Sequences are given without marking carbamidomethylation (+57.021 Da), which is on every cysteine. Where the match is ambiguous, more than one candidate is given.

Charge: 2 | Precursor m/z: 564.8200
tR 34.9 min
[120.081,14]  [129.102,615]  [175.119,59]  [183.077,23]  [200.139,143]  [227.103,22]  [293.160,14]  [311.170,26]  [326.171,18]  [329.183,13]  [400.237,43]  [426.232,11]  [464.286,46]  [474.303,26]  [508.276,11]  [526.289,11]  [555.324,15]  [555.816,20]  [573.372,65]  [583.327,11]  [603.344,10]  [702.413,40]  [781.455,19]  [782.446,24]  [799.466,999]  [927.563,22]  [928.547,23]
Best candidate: [Carbamyl]-SAKPEVSLVR - near certain, 99%
Modified residues: carbamylation on the N-terminus; Calculated monoisotopic mass: 1127.6299 Da; Share of listed intensity explained: 67%; Bonds covered: 6 of 9; From protein: Mitochondrial 2-oxodicarboxylate carrier (SLC25A21, Q9BQT8); Order not shown by the fragments: S1-A2, S7-V9
Peak annotations: y(1) 175.119, internal AK 200.139, internal PE 227.103, internal PEV 326.171, y(7)++ 400.237, internal AKPE 426.232, y(8)++ 464.286, y(4) 474.303, internal PEVSL 526.289, p-H2O++ 555.816, y(5) 573.372, y(6) 702.413, y(7)-H2O 781.455, y(7)-NH3 782.446, y(7) 799.466, y(8) 927.563

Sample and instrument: Organism(s): Homo sapiens. Digested with trypsin. Fragmentation technique: HCD.